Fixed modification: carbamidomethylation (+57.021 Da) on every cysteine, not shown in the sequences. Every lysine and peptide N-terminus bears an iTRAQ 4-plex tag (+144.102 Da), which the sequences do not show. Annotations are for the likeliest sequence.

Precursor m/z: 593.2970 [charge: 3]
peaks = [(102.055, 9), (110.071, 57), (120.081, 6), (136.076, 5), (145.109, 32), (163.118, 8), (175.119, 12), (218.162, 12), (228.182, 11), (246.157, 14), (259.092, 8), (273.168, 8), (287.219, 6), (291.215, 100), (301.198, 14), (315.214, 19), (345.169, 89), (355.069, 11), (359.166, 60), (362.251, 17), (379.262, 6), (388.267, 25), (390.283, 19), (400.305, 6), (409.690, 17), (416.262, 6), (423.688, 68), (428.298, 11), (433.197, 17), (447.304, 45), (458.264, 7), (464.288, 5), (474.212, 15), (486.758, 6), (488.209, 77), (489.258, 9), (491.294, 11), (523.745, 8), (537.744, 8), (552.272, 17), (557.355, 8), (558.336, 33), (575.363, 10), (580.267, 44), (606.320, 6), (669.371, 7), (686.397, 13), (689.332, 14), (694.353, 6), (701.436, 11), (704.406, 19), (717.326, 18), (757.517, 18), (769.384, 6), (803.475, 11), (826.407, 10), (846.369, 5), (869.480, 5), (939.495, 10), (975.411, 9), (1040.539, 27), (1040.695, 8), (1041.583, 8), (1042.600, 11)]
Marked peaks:
291.22,y1
390.28,y2
447.30,y3
575.36,y4
704.41,y5
803.48,y6
273.17,b1
433.20,b2
580.27,b3
717.33,b4
359.17,b4++
846.37,b5
423.69,b5++
975.41,b6
488.21,b6++
537.74,b7++
557.36,y4-H2O
558.34,y4-NH3
686.40,y5-H2O
552.27,a3
689.33,a4
259.09,internal-EE
102.06,imm(E)
110.07,imm(H)
120.08,imm(F)
145.11,tag ion
ID: QCFHEEVEQGVK (0.99)
Modified residues: only the fixed ones
Monoisotopic mass: 1776.8709 Da
Precursor mass error: -0.9 ppm
Matched intensity: 60%
Backbone bonds with an ion: 11 of 11
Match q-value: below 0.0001
Species: Mus musculus
Precursor neutral mass: 1776.869 Da
Order not fixed by the main ion series: none

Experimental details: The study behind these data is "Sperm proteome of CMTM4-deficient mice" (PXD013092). Biological source: Mus musculus. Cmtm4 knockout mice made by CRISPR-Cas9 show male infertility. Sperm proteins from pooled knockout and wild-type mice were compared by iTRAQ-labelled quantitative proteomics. Experimental condition: material: sperm; itraq mix: Cmtm4 knockout and wild type. Digestion enzyme: trypsin. MS instrument: Q Exactive.